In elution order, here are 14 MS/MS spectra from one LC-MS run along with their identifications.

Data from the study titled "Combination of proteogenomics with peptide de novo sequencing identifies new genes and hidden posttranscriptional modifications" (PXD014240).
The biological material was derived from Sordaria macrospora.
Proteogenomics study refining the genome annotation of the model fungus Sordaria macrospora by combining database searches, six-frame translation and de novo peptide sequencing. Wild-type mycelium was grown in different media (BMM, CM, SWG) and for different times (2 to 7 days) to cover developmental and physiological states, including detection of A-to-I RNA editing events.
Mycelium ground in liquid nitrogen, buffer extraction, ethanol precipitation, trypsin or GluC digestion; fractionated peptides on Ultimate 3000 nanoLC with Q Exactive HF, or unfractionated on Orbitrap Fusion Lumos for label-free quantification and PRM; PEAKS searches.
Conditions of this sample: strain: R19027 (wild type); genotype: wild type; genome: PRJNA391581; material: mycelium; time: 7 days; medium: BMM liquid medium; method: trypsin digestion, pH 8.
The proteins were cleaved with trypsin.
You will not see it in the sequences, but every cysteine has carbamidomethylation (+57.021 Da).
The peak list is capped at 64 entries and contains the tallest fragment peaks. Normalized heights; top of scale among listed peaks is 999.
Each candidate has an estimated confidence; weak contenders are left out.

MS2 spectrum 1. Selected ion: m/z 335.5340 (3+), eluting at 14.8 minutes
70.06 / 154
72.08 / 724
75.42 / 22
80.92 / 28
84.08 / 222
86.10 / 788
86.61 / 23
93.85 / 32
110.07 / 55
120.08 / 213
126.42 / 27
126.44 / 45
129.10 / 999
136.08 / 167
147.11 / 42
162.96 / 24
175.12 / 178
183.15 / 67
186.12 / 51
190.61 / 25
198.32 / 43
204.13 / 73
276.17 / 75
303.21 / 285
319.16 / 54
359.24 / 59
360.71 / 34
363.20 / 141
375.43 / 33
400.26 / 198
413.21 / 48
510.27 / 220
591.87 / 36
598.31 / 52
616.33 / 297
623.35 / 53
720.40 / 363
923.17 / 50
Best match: VGKPLFSTR
Confidence: secure
Mods: none; Formula: C46H77N13O12; Calculated mass: 1003.5815 Da; Protein's organism: Sordaria macrospora
Explained peaks: 175.12 -> y1, 276.17 -> y2, 363.20 -> y3, 510.27 -> y4, 623.35 -> y5, 720.40 -> y6, 360.71 -> y6++, 129.10 -> a2, 186.12 -> internal-GK, 70.06 -> immonium P, 72.08 -> immonium V, 84.08 -> immonium K-NH3, 86.10 -> immonium L/I, 120.08 -> immonium F

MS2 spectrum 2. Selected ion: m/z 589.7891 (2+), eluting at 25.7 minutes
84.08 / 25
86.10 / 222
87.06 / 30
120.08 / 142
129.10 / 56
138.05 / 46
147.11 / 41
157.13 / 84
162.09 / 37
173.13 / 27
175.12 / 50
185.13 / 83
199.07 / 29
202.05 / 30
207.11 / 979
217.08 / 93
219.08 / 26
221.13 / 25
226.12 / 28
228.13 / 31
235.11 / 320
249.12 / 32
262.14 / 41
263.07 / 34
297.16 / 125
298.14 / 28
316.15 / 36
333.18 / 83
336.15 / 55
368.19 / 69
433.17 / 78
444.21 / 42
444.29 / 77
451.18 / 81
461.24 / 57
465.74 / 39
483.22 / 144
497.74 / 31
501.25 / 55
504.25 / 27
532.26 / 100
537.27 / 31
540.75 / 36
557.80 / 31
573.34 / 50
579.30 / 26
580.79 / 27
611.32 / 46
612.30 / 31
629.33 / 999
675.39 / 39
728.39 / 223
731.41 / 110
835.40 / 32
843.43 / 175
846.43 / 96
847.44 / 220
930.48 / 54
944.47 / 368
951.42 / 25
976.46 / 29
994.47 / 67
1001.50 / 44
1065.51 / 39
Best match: SFTDVPAQADK
Confidence: secure
Mods: none; Formula: C51H79N13O19; Calculated mass: 1177.5615 Da; Protein's organism: Sordaria macrospora
Explained peaks: 147.11 -> y1, 262.14 -> y2, 333.18 -> y3, 461.24 -> y4, 629.33 -> y6, 728.39 -> y7, 843.43 -> y8, 944.47 -> y9, 235.11 -> b2, 336.15 -> b3, 451.18 -> b4, 129.10 -> y1-H2O, 316.15 -> y3-NH3, 444.21 -> y4-NH3, 611.32 -> y6-H2O, 612.30 -> y6-NH3, 537.27 -> y10-H2O++, 433.17 -> b4-H2O, 207.11 -> a2, 580.79 -> prec-H2O++, 199.07 -> internal-TD-H2O, 217.08 -> internal-TD, 221.13 -> internal-FT-CO, 249.12 -> internal-FT, 297.16 -> internal-PAQ, 368.19 -> internal-PAQA, 483.22 -> internal-PAQAD, 84.08 -> immonium K-NH3, 120.08 -> immonium F

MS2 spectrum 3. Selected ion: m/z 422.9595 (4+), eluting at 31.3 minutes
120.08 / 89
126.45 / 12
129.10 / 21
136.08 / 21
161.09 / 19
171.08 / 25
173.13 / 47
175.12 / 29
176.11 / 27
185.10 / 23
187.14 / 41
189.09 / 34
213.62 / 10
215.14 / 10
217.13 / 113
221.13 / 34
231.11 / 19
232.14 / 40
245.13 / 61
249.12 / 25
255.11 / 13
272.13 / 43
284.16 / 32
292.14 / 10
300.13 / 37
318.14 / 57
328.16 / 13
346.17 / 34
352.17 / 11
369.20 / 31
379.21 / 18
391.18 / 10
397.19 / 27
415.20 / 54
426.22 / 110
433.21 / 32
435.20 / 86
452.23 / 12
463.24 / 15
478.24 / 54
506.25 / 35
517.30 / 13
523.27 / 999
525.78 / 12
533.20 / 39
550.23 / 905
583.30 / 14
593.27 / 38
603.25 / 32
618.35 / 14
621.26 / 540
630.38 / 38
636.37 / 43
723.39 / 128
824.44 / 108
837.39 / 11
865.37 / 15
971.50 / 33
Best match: RDYDAPFTSIPGHGR
Confidence: secure
Mods: none; Formula: C74H109N23O23; Calculated mass: 1687.8067 Da; Protein's organism: Sordaria macrospora
Explained peaks: 175.12 -> y1, 232.14 -> y2, 369.20 -> y3, 185.10 -> y3++, 426.22 -> y4, 213.62 -> y4++, 523.27 -> y5, 723.39 -> y7, 824.44 -> y8, 971.50 -> y9, 272.13 -> b2, 435.20 -> b3, 550.23 -> b4, 621.26 -> b5, 352.17 -> y3-NH3, 506.25 -> y5-NH3, 525.78 -> y10-H2O++, 255.11 -> b2-NH3, 533.20 -> b4-NH3, 603.25 -> b5-H2O, 593.27 -> a5, 161.09 -> internal-TS-CO, 171.08 -> internal-TS-H2O, 189.09 -> internal-TS, 217.13 -> internal-PF-CO, 221.13 -> internal-FT-CO, 231.11 -> internal-FT-H2O, 245.13 -> internal-PF, 249.12 -> internal-FT, 292.14 -> internal-PGH, 328.16 -> internal-PFT-H2O, 346.17 -> internal-PFT, 433.21 -> internal-PFTS, 120.08 -> immonium F, 136.08 -> immonium Y

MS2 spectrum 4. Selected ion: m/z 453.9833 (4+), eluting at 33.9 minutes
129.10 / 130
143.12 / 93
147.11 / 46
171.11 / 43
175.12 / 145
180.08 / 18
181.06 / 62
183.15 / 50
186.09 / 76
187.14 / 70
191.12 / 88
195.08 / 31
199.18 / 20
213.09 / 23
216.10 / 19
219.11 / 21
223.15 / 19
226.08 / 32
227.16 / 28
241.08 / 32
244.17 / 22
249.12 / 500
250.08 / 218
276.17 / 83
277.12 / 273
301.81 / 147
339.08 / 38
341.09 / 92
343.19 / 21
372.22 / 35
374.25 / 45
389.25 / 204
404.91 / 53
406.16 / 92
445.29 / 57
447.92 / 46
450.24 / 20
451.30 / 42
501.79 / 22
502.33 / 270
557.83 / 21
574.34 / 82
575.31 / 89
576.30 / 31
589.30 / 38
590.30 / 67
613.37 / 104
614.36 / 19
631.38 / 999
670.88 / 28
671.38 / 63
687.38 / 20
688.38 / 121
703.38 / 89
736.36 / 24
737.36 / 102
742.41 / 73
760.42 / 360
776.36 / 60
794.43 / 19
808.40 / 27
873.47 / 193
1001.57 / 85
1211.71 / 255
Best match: NEENDPIKGIEEAAKR
Confidence: secure
Mods: none; Formula: C75H125N23O29; Calculated mass: 1811.9014 Da; Protein's organism: Sordaria macrospora
Explained peaks: 175.12 -> y1, 374.25 -> y3, 445.29 -> y4, 223.15 -> y4++, 574.34 -> y5, 703.38 -> y6, 873.47 -> y8, 1001.57 -> y9, 557.83 -> y10++, 372.22 -> y10+++, 1211.71 -> y11, 343.19 -> y6-H2O++, 226.08 -> b2-H2O, 216.10 -> a2

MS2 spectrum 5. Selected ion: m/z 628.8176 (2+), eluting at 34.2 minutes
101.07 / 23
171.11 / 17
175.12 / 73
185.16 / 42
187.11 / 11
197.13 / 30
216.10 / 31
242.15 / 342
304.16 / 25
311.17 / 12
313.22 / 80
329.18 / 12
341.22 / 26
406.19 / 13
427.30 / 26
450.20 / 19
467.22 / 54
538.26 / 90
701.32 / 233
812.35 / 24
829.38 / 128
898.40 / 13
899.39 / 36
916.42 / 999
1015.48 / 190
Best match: AGLVSQYAYER
Confidence: secure
Mods: none; Formula: C56H85N15O18; Calculated mass: 1255.6197 Da; Protein's organism: Sordaria macrospora
Explained peaks: 175.12 -> y1, 304.16 -> y2, 467.22 -> y3, 538.26 -> y4, 701.32 -> y5, 829.38 -> y6, 916.42 -> y7, 1015.48 -> y8, 242.15 -> b3, 341.22 -> b4, 450.20 -> y3-NH3, 812.35 -> y6-NH3, 406.19 -> y6-H2O++, 898.40 -> y7-H2O, 899.39 -> y7-NH3, 101.07 -> a2, 313.22 -> a4, 171.11 -> internal-GL, 187.11 -> internal-VS, 216.10 -> internal-SQ

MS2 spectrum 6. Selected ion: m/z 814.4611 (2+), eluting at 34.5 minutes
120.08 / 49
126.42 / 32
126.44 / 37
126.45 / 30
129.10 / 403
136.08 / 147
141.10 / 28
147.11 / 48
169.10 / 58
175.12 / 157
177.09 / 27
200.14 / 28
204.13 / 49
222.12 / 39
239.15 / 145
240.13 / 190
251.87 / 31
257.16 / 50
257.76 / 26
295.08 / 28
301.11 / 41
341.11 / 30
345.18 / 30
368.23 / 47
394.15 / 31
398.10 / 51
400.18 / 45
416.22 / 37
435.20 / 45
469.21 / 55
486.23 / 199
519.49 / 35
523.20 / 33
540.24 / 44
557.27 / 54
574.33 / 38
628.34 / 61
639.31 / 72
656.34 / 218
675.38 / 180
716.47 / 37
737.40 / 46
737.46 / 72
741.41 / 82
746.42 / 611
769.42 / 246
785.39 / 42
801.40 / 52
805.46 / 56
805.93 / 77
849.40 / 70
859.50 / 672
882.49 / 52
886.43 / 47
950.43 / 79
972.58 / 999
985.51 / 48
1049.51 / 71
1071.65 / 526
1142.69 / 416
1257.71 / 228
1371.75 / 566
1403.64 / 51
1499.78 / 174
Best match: KQNDAVIIATGATVAR
Confidence: secure
Mods: none; Formula: C69H122N22O23; Calculated mass: 1626.9053 Da; Protein's organism: Sordaria macrospora
Explained peaks: 175.12 -> y1, 574.33 -> y6, 675.38 -> y7, 746.42 -> y8, 859.50 -> y9, 972.58 -> y10, 1071.65 -> y11, 1142.69 -> y12, 1257.71 -> y13, 1371.75 -> y14, 257.16 -> b2, 486.23 -> b4, 557.27 -> b5, 656.34 -> b6, 769.42 -> b7, 882.49 -> b8, 741.41 -> y15-H2O++, 239.15 -> b2-H2O, 240.13 -> b2-NH3, 469.21 -> b4-NH3, 540.24 -> b5-NH3, 639.31 -> b6-NH3, 628.34 -> a6, 805.46 -> prec-H2O++, 805.93 -> prec-NH3++, 301.11 -> internal-NDA, 400.18 -> internal-NDAV

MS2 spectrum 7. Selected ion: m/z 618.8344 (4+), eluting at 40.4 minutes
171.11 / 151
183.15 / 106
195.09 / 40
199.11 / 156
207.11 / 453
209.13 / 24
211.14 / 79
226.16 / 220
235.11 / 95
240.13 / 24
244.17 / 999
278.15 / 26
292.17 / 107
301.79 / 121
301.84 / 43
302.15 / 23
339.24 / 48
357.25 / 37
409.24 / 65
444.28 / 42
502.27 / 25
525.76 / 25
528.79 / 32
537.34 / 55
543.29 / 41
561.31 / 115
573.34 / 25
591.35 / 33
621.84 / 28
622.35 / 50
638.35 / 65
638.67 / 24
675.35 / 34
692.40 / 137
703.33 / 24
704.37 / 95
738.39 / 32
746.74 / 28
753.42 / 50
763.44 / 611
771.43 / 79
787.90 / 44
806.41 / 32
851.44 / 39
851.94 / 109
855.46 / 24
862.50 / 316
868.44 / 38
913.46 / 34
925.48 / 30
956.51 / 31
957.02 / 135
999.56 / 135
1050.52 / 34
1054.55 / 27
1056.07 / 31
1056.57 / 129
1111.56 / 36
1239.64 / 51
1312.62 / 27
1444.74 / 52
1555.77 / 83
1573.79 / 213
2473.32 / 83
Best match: AYKPTPIKESDSVGHVATFSLPK
Confidence: secure
Mods: none; Formula: C113H178N28O34; Calculated mass: 2471.3060 Da; Protein's organism: Sordaria macrospora
Explained peaks: 244.17 -> y2, 357.25 -> y3, 444.28 -> y4, 591.35 -> y5, 692.40 -> y6, 763.44 -> y7, 862.50 -> y8, 999.56 -> y9, 1056.57 -> y10, 528.79 -> y10++, 621.84 -> y12++, 1444.74 -> y14, 1573.79 -> y15, 851.44 -> y16++, 956.51 -> y18++, 746.74 -> y21+++, 235.11 -> b2, 561.31 -> b5, 771.43 -> b7, 855.46 -> b16++, 226.16 -> y2-H2O, 339.24 -> y3-H2O, 573.34 -> y5-H2O, 1555.77 -> y15-H2O, 543.29 -> b5-H2O, 753.42 -> b7-H2O, 207.11 -> a2, 183.15 -> internal-PI-CO, 195.09 -> internal-GH, 199.11 -> internal-PT, 211.14 -> internal-PI, 292.17 -> internal-YK, 409.24 -> internal-PTPI, 537.34 -> internal-PTPIK

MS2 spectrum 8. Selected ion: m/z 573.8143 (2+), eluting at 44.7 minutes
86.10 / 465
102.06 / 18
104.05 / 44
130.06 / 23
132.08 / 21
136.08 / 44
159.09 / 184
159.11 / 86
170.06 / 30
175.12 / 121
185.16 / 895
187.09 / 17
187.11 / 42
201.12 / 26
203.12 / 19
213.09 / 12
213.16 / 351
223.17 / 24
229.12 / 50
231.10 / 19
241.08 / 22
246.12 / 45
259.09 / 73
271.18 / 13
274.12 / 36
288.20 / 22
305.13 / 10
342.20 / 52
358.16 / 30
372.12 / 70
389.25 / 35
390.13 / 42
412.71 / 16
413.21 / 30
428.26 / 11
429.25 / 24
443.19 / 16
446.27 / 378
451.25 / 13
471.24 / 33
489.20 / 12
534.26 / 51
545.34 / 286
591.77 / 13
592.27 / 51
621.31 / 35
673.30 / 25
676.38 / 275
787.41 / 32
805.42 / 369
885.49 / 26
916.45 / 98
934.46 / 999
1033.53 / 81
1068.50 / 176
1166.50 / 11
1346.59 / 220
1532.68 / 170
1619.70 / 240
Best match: LVEEMVGTIR
Confidence: secure
Mods: none; Formula: C49H87N13O16S; Calculated mass: 1145.6114 Da; Protein's organism: Sordaria macrospora
Explained peaks: 175.12 -> y1, 288.20 -> y2, 389.25 -> y3, 446.27 -> y4, 545.34 -> y5, 676.38 -> y6, 805.42 -> y7, 934.46 -> y8, 1033.53 -> y9, 213.16 -> b2, 342.20 -> b3, 471.24 -> b4, 271.18 -> y2-NH3, 428.26 -> y4-H2O, 429.25 -> y4-NH3, 787.41 -> y7-H2O, 916.45 -> y8-H2O, 185.16 -> a2, 201.12 -> internal-VE-CO, 229.12 -> internal-VE, 231.10 -> internal-EE-CO, 241.08 -> internal-EE-H2O, 259.09 -> internal-EE, 358.16 -> internal-VEE, 372.12 -> internal-EEM-H2O, 390.13 -> internal-EEM, 489.20 -> internal-VEEM, 86.10 -> immonium L/I, 102.06 -> immonium E, 104.05 -> immonium M

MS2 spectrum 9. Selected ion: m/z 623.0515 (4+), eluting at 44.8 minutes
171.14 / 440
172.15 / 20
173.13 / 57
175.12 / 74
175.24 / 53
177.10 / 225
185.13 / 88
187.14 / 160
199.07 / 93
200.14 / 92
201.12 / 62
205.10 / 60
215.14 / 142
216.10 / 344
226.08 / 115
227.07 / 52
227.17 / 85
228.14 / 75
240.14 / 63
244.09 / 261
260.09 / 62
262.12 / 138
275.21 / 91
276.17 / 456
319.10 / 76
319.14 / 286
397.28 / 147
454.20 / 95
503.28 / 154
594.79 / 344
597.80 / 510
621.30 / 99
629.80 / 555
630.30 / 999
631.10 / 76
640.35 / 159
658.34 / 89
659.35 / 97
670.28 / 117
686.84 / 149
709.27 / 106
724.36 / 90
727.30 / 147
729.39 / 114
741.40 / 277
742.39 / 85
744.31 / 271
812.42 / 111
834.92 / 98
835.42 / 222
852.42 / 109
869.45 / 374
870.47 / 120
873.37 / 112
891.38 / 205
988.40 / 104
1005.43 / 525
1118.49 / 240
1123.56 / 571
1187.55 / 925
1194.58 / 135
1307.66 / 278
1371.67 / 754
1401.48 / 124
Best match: NEDGSLAGFNLLAGGGM(+15.99)GATHNNKK
Confidence: secure
Mods: oxidation on M17; Formula: C103H165N33O37S; Calculated mass: 2488.1765 Da; Protein's organism: Sordaria macrospora
Explained peaks: 275.21 -> y2, 503.28 -> y4, 640.35 -> y5, 741.40 -> y6, 869.45 -> y8, 1187.55 -> y12, 629.80 -> y13++, 1371.67 -> y14, 1123.56 -> y23++, 244.09 -> b2, 744.31 -> b8, 891.38 -> b9, 1005.43 -> b10, 1118.49 -> b11, 724.36 -> y6-NH3, 852.42 -> y8-NH3, 597.80 -> y13-CH4SO++, 621.30 -> y13-NH3++, 226.08 -> b2-H2O, 227.07 -> b2-NH3, 670.28 -> b7-NH3, 727.30 -> b8-NH3, 873.37 -> b9-H2O, 988.40 -> b10-NH3, 216.10 -> a2, 173.13 -> internal-SL-CO, 177.10 -> internal-GF-CO, 185.13 -> internal-LA, 200.14 -> internal-NL-CO, 201.12 -> internal-SL, 205.10 -> internal-GF, 227.17 -> internal-LL, 228.14 -> internal-NL, 260.09 -> internal-DGS, 262.12 -> internal-FN, 319.14 -> internal-GFN

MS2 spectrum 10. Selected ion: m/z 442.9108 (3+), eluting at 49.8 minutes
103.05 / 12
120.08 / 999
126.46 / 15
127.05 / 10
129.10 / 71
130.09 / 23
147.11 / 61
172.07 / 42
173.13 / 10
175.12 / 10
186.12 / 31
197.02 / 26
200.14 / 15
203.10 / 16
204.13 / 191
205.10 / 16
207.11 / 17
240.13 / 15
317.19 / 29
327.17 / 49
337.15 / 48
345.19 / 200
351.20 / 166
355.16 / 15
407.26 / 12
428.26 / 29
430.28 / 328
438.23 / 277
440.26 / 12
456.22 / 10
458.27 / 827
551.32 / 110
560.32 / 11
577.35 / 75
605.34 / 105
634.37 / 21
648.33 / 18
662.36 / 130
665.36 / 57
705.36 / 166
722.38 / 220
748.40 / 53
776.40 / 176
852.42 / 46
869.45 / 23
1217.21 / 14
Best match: RTSLFGNLSFGK
Confidence: secure
Mods: none; Formula: C60H95N17O17; Calculated mass: 1325.7092 Da; Protein's organism: Sordaria macrospora
Explained peaks: 147.11 -> y1, 204.13 -> y2, 351.20 -> y3, 438.23 -> y4, 551.32 -> y5, 665.36 -> y6, 722.38 -> y7, 869.45 -> y8, 345.19 -> b3, 458.27 -> b4, 605.34 -> b5, 662.36 -> b6, 776.40 -> b7, 129.10 -> y1-H2O, 130.09 -> y1-NH3, 186.12 -> y2-H2O, 648.33 -> y6-NH3, 705.36 -> y7-NH3, 440.26 -> b4-H2O, 317.19 -> a3, 430.28 -> a4, 577.35 -> a5, 634.37 -> a6, 172.07 -> internal-GN, 205.10 -> internal-FG, 120.08 -> immonium F

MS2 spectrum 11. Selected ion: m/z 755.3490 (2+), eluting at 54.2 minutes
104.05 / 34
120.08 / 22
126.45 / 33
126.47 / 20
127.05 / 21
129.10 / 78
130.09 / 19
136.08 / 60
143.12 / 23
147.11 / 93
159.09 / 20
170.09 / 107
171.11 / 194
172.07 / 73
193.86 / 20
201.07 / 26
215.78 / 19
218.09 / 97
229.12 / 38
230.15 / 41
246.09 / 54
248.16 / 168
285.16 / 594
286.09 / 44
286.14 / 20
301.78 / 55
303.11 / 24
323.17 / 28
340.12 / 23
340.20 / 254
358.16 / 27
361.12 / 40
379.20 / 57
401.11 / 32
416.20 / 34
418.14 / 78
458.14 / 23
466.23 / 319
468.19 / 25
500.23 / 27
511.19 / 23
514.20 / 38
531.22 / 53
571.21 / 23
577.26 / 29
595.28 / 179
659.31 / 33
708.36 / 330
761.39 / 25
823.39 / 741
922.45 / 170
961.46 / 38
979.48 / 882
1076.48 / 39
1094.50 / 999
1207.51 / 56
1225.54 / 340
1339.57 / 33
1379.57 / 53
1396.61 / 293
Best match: IGNMDGVDLESMTK
Confidence: secure
Mods: none; Formula: C61H104N16O24S2; Calculated mass: 1508.6851 Da; Protein's organism: Sordaria macrospora
Explained peaks: 147.11 -> y1, 248.16 -> y2, 379.20 -> y3, 466.23 -> y4, 595.28 -> y5, 708.36 -> y6, 823.39 -> y7, 979.48 -> y9, 1094.50 -> y10, 1225.54 -> y11, 1396.61 -> y13, 171.11 -> b2, 285.16 -> b3, 416.20 -> b4, 531.22 -> b5, 129.10 -> y1-H2O, 130.09 -> y1-NH3, 230.15 -> y2-H2O, 577.26 -> y5-H2O, 961.46 -> y9-H2O, 1379.57 -> y13-NH3, 514.20 -> b5-NH3, 143.12 -> a2, 172.07 -> internal-GN, 218.09 -> internal-NM-CO, 229.12 -> internal-DL, 246.09 -> internal-NM, 303.11 -> internal-GNM, 358.16 -> internal-DLE, 361.12 -> internal-NMD, 418.14 -> internal-GNMD, 104.05 -> immonium M

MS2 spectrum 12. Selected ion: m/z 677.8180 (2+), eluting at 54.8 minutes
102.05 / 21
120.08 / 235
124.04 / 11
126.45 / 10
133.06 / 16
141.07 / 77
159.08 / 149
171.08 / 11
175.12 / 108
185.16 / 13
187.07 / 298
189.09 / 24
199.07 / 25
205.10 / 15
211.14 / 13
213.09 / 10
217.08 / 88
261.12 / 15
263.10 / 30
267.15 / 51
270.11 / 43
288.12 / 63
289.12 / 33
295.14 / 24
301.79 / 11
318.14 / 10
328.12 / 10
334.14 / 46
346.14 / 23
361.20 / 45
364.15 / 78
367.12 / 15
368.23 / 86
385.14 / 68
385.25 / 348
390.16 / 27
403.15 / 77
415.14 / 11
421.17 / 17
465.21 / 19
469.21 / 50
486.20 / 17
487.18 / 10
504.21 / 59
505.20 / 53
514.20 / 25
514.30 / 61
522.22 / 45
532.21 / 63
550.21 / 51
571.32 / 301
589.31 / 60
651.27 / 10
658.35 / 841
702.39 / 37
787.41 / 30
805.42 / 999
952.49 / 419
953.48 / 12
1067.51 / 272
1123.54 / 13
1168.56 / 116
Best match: GETDFFSGEPLR
Confidence: secure
Mods: none; Formula: C60H87N15O21; Calculated mass: 1353.6201 Da; Protein's organism: Sordaria macrospora
Explained peaks: 175.12 -> y1, 385.25 -> y3, 514.30 -> y4, 571.32 -> y5, 658.35 -> y6, 805.42 -> y7, 952.49 -> y8, 1067.51 -> y9, 1168.56 -> y10, 187.07 -> b2, 288.12 -> b3, 403.15 -> b4, 550.21 -> b5, 368.23 -> y3-NH3, 787.41 -> y7-H2O, 270.11 -> b3-H2O, 385.14 -> b4-H2O, 532.21 -> b5-H2O, 159.08 -> a2, 522.22 -> a5, 189.09 -> internal-TD-CO, 199.07 -> internal-TD-H2O, 211.14 -> internal-PL, 217.08 -> internal-TD, 263.10 -> internal-DF, 267.15 -> internal-FF-CO, 295.14 -> internal-FF, 346.14 -> internal-TDF-H2O, 364.15 -> internal-TDF, 421.17 -> internal-FSGE, 102.05 -> immonium E, 120.08 -> immonium F

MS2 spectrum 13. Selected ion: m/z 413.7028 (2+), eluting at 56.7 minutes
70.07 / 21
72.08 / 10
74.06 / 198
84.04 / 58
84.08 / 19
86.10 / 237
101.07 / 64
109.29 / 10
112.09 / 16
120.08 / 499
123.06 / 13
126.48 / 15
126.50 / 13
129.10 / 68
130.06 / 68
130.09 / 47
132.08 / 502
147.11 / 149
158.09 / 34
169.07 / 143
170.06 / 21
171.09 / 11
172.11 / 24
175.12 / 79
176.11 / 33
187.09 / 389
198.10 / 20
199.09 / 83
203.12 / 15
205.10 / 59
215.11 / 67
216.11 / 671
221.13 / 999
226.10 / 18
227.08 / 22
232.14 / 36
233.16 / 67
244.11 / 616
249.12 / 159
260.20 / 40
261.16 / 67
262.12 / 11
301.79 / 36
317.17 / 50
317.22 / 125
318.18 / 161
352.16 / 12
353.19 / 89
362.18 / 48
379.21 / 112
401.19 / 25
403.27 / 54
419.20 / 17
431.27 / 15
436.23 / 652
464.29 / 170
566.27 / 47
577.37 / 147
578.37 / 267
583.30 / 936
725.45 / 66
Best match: GWFGFGR
Confidence: secure
Mods: none; Formula: C41H51N11O8; Calculated mass: 825.3922 Da; Protein's organism: Sordaria macrospora
Explained peaks: 175.12 -> y1, 232.14 -> y2, 379.21 -> y3, 436.23 -> y4, 583.30 -> y5, 244.11 -> b2, 158.09 -> y1-NH3, 215.11 -> y2-NH3, 362.18 -> y3-NH3, 419.20 -> y4-NH3, 566.27 -> y5-NH3, 226.10 -> b2-H2O, 216.11 -> a2, 205.10 -> internal-FG, 262.12 -> internal-GFG, 352.16 -> internal-FGF, 112.09 -> immonium R-NH3, 120.08 -> immonium F

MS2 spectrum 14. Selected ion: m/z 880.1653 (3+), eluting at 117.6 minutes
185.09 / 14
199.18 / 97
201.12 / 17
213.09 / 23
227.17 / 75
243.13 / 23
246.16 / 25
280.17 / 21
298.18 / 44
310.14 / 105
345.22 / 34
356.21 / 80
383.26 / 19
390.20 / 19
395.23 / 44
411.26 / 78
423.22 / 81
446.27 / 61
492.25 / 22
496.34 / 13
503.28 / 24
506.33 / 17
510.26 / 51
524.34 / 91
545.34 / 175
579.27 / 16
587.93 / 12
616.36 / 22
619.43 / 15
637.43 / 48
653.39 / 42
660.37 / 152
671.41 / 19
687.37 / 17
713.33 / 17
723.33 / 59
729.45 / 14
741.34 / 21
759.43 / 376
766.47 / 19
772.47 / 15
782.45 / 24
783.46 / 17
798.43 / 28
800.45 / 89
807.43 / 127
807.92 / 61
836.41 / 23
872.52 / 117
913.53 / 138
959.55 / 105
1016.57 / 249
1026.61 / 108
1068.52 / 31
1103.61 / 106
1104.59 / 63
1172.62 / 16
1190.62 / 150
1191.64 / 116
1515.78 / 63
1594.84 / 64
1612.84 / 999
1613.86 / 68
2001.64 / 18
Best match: LIEFPSILLPPDISSGSIVDVTVAR
Confidence: secure
Mods: none; Formula: C121H200N28O37; Calculated mass: 2637.4629 Da; Protein's organism: Sordaria macrospora
Explained peaks: 246.16 -> y2, 345.22 -> y3, 446.27 -> y4, 545.34 -> y5, 660.37 -> y6, 759.43 -> y7, 872.52 -> y8, 959.55 -> y9, 1016.57 -> y10, 1103.61 -> y11, 1190.62 -> y12, 1515.78 -> y15, 1612.84 -> y16, 227.17 -> b2, 356.21 -> b3, 503.28 -> b4, 687.37 -> b6, 800.45 -> b7, 913.53 -> b8, 1026.61 -> b9, 1172.62 -> y12-H2O, 1594.84 -> y16-H2O, 798.43 -> y16-NH3++, 782.45 -> b7-H2O, 199.18 -> a2, 185.09 -> internal-PS, 201.12 -> internal-SI, 213.09 -> internal-PD, 243.13 -> internal-IE, 280.17 -> internal-PSI-H2O, 298.18 -> internal-PSI, 310.14 -> internal-PPD, 390.20 -> internal-IEF, 411.26 -> internal-PSIL, 423.22 -> internal-LPPD, 510.26 -> internal-PPDIS, 524.34 -> internal-PSILL